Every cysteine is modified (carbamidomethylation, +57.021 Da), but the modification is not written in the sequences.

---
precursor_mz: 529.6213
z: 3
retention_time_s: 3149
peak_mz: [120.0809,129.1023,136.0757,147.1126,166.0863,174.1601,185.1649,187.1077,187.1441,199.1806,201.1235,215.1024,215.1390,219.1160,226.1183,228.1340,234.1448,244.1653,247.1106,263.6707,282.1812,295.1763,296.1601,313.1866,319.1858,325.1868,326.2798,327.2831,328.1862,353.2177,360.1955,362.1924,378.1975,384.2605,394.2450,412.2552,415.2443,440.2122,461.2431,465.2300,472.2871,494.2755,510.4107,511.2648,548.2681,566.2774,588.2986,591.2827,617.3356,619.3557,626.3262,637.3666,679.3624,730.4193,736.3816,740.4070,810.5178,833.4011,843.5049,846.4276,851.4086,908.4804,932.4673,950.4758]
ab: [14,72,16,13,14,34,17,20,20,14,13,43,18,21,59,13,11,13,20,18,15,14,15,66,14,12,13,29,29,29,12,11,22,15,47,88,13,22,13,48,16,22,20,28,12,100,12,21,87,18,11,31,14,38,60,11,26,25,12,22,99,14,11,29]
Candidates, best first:
1. QALVPQVDGLTSGSSK: 0.90
Mods: none | Precursor mass error: +6.9 ppm | Cleavages seen: 11 of 15 | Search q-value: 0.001 | Precursor neutral mass: 1585.842 Da | Order not fixed by the main ion series: Q1-L3, P5-Q6, G13-S14
Matched peaks:
m/z 147.1126: y1
m/z 234.1448: y2
m/z 378.1975: y4
m/z 465.2300: y5
m/z 566.2774: y6
m/z 679.3624: y7
m/z 736.3816: y8
m/z 851.4086: y9
m/z 950.4758: y10
m/z 588.2986: y12^2+
m/z 313.1866: b3
m/z 412.2552: b4
m/z 637.3666: b6
m/z 908.4804: b9
m/z 129.1023: y1-H2O
m/z 548.2681: y6-H2O
m/z 833.4011: y9-H2O
m/z 932.4673: y10-H2O
m/z 295.1763: b3-H2O
m/z 296.1601: b3-NH3
m/z 394.2450: b4-H2O
m/z 619.3557: b6-H2O
m/z 384.2605: a4
m/z 187.1077: internal VD-CO
m/z 187.1441: internal LT-CO
m/z 215.1024: internal VD
m/z 215.1390: internal LT
m/z 226.1183: internal PQ
m/z 228.1340: internal QV
m/z 325.1868: internal VPQ
m/z 440.2122: internal PQVD

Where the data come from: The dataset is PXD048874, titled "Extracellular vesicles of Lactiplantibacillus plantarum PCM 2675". Conditions of this sample: organism: Lactiplantibacillus plantarum; strain: PCM 2675; material: extracellular vesicles; medium: MRS agar. Protein digestion was performed with trypsin. The measurements were made on Q Exactive HF.